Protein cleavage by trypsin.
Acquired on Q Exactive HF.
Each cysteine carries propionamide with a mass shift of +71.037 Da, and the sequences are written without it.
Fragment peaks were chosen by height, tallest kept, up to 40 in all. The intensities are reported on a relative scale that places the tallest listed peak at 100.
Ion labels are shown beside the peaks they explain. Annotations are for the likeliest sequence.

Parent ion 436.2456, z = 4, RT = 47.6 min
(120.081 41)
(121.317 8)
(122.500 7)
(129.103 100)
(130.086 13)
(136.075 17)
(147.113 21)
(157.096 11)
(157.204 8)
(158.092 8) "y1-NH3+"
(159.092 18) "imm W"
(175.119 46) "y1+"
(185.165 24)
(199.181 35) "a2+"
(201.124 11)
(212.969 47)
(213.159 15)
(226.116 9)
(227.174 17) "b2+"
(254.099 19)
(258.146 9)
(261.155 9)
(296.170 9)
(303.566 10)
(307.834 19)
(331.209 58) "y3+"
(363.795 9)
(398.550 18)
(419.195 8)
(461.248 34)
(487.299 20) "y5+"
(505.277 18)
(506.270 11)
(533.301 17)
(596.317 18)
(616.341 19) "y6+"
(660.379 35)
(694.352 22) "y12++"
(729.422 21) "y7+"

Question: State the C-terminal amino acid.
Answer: That is arginine (R).

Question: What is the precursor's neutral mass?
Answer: It comes to 1740.953 Da, via (m/z − 1.00728) × 4.

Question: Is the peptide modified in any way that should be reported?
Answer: No, none.

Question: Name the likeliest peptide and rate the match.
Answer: LLKNDWDKLEGVGVR
Estimated probability: 0.99

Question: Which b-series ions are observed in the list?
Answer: b2.

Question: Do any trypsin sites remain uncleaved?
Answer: Count: 2. Location: after K3 and K8.

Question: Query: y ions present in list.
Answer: y1, y3, y5, y6, y7 and y12.